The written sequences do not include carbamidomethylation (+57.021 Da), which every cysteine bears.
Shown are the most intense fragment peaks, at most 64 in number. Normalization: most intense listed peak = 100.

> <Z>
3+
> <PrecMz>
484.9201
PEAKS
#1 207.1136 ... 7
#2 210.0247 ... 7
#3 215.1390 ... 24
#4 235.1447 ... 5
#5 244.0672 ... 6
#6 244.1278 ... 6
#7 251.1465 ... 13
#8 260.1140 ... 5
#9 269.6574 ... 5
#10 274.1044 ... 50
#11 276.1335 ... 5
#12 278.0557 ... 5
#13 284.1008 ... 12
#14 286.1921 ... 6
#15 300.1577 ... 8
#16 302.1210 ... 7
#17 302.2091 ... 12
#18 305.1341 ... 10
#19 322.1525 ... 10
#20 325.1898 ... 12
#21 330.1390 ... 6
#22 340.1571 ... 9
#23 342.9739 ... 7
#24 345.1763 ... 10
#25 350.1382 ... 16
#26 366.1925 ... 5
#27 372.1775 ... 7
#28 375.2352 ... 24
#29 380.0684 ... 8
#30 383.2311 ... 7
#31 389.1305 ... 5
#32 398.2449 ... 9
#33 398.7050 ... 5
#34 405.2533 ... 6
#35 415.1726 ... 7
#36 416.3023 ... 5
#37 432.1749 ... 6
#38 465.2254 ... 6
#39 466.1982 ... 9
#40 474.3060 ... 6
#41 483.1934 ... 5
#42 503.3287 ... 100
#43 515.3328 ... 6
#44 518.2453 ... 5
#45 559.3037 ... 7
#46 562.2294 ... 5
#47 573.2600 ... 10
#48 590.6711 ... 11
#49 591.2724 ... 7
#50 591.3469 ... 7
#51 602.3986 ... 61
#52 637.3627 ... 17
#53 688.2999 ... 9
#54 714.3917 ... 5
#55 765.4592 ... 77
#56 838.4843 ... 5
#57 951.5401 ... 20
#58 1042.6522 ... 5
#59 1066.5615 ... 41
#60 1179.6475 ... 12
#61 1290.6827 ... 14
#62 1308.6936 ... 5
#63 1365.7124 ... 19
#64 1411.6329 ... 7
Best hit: SGELDWYVSLRK
Confidence: 99%
Modified residues: none; Elemental formula: C66H101N17O20; Calculated mass: 1451.7409 Da; Mass error: -1.7 ppm; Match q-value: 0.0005; Protein: Asparagine--tRNA ligase, mitochondrial (SLM5, P25345); Neutral mass: 1451.738 Da; Residues whose order the peaks leave open: L10-K12
Identified fragments: 503.3287 y4+; 765.4592 y6+; 602.3986 y5+; 274.1044 b3+; 1066.5615 y8+; 951.5401 y7+; 1365.7124 y11+; 1290.6827 y10-H2O+; 1179.6475 y9+; 688.2999 b6+; 383.2311 y6++; 1308.6936 y10+; 416.3023 y3+

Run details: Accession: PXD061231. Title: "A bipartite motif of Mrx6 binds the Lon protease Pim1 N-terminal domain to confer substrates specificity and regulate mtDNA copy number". The sample derives from Saccharomyces cerevisiae. The sample: material: mitochondria. The digestion used trypsin. Acquisition was done on impact II. Processing: isotope clusters collapsed and converted to charge 1; other peaks left as measured.